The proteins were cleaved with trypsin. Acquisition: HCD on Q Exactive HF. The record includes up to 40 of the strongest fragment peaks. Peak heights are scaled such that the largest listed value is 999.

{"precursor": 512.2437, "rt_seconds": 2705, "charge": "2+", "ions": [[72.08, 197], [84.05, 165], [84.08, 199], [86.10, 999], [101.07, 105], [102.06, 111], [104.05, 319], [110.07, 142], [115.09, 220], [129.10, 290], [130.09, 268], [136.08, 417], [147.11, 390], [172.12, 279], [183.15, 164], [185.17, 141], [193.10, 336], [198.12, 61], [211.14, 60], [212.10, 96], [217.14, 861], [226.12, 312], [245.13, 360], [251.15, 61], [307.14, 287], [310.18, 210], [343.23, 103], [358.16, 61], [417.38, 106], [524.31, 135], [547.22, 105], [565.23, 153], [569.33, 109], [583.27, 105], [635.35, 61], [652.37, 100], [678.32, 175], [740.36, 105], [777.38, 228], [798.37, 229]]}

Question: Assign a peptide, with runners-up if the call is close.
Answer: PQLEDMYK [0.95]

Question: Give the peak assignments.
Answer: {"147.11": "y(1) +K", "310.18": "y(2) +Y", "798.37": "y(6)", "226.12": "b(2) +PQ", "583.27": "b(5) +LED", "129.10": "y(1)-H2O", "130.09": "y(1)-NH3", "198.12": "a(2)", "358.16": "int(LED)", "84.05": "imm E-H2O", "84.08": "imm K-NH3", "86.10": "imm L/I", "101.07": "imm Q", "102.06": "imm E", "104.05": "imm M", "136.08": "imm Y"}

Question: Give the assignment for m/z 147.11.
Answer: m/z 147.11 is identified as y(1), representing the last residue (K), charge 1+.

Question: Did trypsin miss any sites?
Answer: Zero.

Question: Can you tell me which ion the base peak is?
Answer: Peak m/z 86.10 -> imm L/I: the immonium ion of leucine or isoleucine.

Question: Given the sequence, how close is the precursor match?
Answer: The calculated m/z equals 512.2444; accordingly, the error equals -1.4 ppm.